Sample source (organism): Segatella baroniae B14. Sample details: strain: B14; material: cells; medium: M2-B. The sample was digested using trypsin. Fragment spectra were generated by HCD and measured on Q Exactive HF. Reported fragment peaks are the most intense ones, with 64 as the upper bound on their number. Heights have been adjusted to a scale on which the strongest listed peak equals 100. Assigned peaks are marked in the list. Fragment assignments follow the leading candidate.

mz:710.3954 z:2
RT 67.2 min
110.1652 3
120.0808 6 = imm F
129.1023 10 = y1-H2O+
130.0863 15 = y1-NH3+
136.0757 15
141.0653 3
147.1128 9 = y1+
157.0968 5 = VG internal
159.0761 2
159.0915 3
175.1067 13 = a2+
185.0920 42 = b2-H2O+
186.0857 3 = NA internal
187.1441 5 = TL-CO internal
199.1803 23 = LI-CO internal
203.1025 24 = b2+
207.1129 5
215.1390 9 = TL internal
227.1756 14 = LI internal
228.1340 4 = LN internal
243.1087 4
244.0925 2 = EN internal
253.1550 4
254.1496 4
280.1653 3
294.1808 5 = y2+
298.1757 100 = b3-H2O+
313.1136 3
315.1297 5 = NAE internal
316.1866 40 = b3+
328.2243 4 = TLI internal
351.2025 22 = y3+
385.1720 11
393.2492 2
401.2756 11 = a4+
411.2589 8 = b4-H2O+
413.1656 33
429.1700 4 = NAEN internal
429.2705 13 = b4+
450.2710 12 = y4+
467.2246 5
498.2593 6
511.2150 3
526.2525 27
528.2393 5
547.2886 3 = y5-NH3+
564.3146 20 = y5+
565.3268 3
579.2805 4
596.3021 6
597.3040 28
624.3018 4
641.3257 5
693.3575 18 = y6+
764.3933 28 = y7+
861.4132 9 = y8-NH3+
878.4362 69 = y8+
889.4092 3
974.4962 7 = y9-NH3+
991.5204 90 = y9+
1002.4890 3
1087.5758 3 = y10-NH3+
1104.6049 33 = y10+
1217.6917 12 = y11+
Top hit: TTLILNAENVGFK (prob. 99%)
Modifications: none; Formula: C64H106N16O20; Monoisotopic mass: 1418.7769 Da; Precursor mass error: -0.5 ppm; Matched intensity: 78%; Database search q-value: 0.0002; Species: Segatella baroniae; Order not shown by the fragments: none